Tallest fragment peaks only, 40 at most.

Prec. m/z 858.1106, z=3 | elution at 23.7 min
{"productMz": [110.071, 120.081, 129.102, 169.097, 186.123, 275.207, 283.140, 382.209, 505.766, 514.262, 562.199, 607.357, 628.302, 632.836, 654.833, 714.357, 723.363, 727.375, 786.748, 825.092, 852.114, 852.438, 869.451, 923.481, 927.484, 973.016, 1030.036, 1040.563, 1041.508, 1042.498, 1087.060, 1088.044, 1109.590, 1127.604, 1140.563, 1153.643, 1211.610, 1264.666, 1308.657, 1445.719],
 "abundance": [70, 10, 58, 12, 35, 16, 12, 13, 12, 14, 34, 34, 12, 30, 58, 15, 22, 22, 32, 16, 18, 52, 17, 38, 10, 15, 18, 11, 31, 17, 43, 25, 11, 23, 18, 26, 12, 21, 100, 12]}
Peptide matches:
#1 VDGKNNVTVTVHPAVGDFDGFQKK (confident, 99%)
Molecular formula: C114H178N32O36
Calculated monoisotopic mass: 2571.3082 Da
From protein: Glycoside hydrolase family 31 (Amuc_1008, B2UQU9)
Position in protein: 729-752
Protein's organism: Akkermansia muciniphila
Neutral mass: 2571.310 Da
Order not fixed by the main ion series: G3-K4, T8-V9, T10-V11, G16-D17, F18-D19, G20-Q22
Annotated peaks: imm(H) at 110.071, imm(F) at 120.081, y1-H2O at 129.102, int. PA at 169.097, int. GK at 186.123, y2 at 275.207, b4-H2O at 382.209, b10-H2O 2+ at 505.766, b5 at 514.262, y5 at 607.357, b6 at 628.302, b12 2+ at 632.836, y12 2+ at 654.833, y13-H2O 2+ at 714.357, y13 2+ at 723.363, b7 at 727.375, y22 3+ at 786.748, y23 3+ at 825.092, parent-H2O 3+ at 852.114, b17 2+ at 852.438, y7 at 869.451, y17 2+ at 923.481, b9 at 927.484, y18 2+ at 973.016, y19 2+ at 1030.036, y9 at 1041.508, y20 2+ at 1087.060, b11-H2O at 1109.590, b11 at 1127.604, y10 at 1140.563, y11 at 1211.610, b12 at 1264.666, y12 at 1308.657, y13 at 1445.719

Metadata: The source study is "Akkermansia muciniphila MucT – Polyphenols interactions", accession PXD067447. The sample comes from Akkermansia muciniphila ATCC BAA-835. Recorded for this sample: strain: MucT (ATCC BAA-835); material: cells; medium: basal medium; treatment: vehicle control; time: 12 h. enzyme=trypsin. Tandem mass spectra were obtained on Orbitrap Exploris 480 by means of HCD fragmentation.